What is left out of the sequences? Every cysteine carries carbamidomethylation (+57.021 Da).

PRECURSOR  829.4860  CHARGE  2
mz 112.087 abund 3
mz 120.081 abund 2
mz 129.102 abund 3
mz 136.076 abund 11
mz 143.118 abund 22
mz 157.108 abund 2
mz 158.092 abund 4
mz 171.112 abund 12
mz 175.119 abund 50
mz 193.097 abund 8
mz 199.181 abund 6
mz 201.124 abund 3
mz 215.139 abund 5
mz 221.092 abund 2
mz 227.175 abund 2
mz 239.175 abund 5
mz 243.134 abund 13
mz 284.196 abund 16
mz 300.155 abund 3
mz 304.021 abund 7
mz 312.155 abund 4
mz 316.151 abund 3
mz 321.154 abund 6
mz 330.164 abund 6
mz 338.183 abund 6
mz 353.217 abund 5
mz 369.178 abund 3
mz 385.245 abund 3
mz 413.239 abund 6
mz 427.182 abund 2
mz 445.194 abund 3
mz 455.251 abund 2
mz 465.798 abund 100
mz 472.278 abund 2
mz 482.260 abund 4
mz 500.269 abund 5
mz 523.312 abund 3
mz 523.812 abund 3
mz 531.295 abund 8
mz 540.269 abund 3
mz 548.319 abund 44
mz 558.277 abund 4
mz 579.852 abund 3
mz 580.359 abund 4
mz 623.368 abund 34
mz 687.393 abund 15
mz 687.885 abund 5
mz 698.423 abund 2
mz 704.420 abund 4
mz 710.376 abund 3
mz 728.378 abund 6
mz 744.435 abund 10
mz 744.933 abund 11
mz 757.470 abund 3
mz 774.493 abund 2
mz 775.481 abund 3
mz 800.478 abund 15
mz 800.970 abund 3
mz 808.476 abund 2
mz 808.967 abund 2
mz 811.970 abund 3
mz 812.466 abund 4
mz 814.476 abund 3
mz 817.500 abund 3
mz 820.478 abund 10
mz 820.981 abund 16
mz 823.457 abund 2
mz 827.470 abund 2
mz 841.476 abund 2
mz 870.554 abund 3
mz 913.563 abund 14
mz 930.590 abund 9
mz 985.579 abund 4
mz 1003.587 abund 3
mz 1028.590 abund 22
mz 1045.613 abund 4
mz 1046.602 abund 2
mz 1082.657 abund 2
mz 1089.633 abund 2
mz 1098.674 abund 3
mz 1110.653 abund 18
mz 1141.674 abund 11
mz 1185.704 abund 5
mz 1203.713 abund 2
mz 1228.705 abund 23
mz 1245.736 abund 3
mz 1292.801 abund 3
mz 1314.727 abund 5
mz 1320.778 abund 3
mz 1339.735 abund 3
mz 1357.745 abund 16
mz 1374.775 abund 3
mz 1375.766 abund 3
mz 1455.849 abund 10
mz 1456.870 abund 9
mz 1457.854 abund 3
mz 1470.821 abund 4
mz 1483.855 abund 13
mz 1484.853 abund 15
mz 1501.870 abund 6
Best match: GIIESLDLLRPIYR
Estimated confidence: secure
Modifications: none
Calculated mass: 1656.9563 Da
Matched intensity: 84%
Organism: Helicobacter cinaedi
Peak annotations:
y7++: 465.798
y1: 175.119
y4: 548.319
y10++: 623.368
y10-NH3: 1228.705
a2: 143.118
y8-NH3: 1028.590
b10: 1110.653
y11-NH3: 1357.745
b3: 284.196
parent-NH3++: 820.981
y6-NH3: 800.478
y5-NH3: 687.393
b13 iso1: 1484.853
y7-NH3: 913.563
internal-IE: 243.134
b13: 1483.855
b2: 171.112
imm. Y: 136.076
y12++ iso1: 744.933
y9-NH3: 1141.674
a13: 1455.849
y12++: 744.435
parent-H2O++: 820.478
y7: 930.590
y4-NH3: 531.295
b4: 413.239
internal-II-CO: 199.181
b7: 728.378
y2: 338.183
y2-NH3: 321.154
internal-IES: 330.164
y11++: 687.885
internal-IE-CO: 215.139
b5: 500.269
y12-NH3: 1470.821
y8: 1045.613
internal-IES-H2O: 312.155
y9++ iso1: 580.359
b5-H2O: 482.260
y5: 704.420
y1-NH3: 158.092
b7-H2O: 710.376
b12: 1320.778
imm. R-NH3: 112.087
y8++ iso1: 523.812
y10: 1245.736
y9++: 579.852
internal-ESLD: 445.194
y13++: 800.970
internal-SL: 201.124
y6: 817.500
a12: 1292.801
y8++: 523.312
y11: 1374.775
internal-SLD: 316.151
a4: 385.245
a5: 472.278
internal-II: 227.175
b8: 841.476
a10: 1082.657
b8-H2O: 823.457
y1-H2O: 157.108

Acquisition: Taxon: Helicobacter cinaedi CCUG 18818 = ATCC BAA-847. Recorded for this sample: strain: ATCC BAA-847. Cleaved with trypsin. What were the spectra measured on? Q Exactive HF.